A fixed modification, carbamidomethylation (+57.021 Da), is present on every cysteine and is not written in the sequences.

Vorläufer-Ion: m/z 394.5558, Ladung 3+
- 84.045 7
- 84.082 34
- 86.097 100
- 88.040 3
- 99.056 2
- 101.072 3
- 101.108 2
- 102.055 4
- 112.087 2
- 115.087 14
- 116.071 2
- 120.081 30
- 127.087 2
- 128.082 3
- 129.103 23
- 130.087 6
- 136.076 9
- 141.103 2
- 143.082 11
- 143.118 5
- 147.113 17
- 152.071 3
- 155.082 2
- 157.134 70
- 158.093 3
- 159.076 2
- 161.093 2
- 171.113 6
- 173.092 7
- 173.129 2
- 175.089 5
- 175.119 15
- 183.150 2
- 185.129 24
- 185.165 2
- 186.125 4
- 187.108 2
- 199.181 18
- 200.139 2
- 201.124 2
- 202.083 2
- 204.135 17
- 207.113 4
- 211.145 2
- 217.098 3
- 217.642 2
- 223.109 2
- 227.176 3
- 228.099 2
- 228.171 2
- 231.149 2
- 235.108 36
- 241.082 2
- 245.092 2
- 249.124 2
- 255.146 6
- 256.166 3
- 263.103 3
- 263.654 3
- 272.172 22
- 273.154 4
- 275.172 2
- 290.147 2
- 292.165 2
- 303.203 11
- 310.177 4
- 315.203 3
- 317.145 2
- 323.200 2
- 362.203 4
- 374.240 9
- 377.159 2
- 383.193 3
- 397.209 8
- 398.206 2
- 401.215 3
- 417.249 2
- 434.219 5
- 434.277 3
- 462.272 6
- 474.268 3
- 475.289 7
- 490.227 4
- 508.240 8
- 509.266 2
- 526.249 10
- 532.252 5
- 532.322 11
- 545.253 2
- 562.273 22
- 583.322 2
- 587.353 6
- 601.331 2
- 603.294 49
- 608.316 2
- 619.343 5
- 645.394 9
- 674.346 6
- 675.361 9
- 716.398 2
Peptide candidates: {"KVSFTGSTAVGK": "near certain, 99%"}
Chemical formula: C52H88N14O17; Precursor error: +0.3 ppm; Explained intensity: 23%; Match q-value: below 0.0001; Protein match: Succinate semialdehyde dehydrogenase (Pden_4416, A1BAD6); Protein's organism: Paracoccus denitrificans; Neutral mass: 1180.646 Da; Stretches of unproven order: K1-V2, G6-S7
Peaks accounted for:
  147.11 y1
  204.14 y2
  303.20 y3
  374.24 y4
  475.29 y5
  619.34 y7
  310.18 y7(2+)
  228.17 b2
  315.20 b3
  462.27 b4
  129.10 y1-H2O
  130.09 y1-NH3
  186.13 y2-H2O
  187.11 y2-NH3
  601.33 y7-H2O
  211.15 b2-NH3
  101.11 a1
  434.28 a4
  84.08 immonium K-NH3
  120.08 immonium F

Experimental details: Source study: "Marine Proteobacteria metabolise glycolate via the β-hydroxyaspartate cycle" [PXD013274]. Sample from Paracoccus denitrificans PD1222. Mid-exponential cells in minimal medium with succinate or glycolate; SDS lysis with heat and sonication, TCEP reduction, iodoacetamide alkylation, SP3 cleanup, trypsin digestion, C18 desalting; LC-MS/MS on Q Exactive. Sample conditions: strain: PD1222; material: cells; time: mid-exponential phase; extract: SDS lysate, tryptic peptides (SP3). Protein cleavage by trypsin. The data come from Q Exactive.